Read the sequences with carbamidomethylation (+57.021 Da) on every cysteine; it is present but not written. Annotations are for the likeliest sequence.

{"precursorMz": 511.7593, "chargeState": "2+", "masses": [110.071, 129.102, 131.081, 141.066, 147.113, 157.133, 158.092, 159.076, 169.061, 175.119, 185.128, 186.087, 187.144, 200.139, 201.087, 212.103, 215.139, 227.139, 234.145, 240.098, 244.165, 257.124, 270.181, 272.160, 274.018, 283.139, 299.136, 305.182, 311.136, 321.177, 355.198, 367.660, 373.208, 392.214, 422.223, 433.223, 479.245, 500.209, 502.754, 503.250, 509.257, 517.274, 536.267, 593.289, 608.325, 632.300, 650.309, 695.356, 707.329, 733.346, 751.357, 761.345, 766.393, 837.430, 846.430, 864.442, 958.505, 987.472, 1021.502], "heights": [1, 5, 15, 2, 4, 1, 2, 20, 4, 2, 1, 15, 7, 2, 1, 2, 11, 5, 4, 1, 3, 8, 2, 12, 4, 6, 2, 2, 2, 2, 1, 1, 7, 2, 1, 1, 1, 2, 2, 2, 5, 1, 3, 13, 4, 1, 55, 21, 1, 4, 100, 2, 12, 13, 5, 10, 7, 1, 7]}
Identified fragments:
147.113 y1 +K
234.145 y2 +S
305.182 y3 +A
392.214 y4 +S
479.245 y5 +S
536.267 y6 +G
593.289 y7 +G
650.309 y8 +G
751.357 y9 +T
864.442 y10 +I
159.076 b2 +SA
272.160 b3 +I
373.208 b4 +T
129.102 y1-H2O
632.300 y8-H2O
733.346 y9-H2O
846.430 y10-H2O
141.066 b2-H2O
355.198 b4-H2O
131.081 a2
244.165 a3
502.754 parent-H2O(2+)
503.250 parent-NH3(2+)
157.133 int AI-CO
185.128 int AI
187.144 int IT-CO
215.139 int IT
First choice: SAITGGGSSASK [secure]
Mods: none | Explained intensity: 68% | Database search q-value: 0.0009 | Measured neutral mass: 1021.504 Da | Stretches of unproven order: S1-A2

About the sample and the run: The sample was taken from Nicotiana benthamiana. Recorded for this sample: material: leaf nuclear fractions and isolated Cajal bodies; extract: fluorescence-activated sorted nuclei and particles, crosslink reversed; method: label-free, Orbitrap Exploris 480, top20 HCD; pooled peak list. Proteins were cut into peptides with trypsin. The software merged each recognised isotope cluster into one peak at charge 1.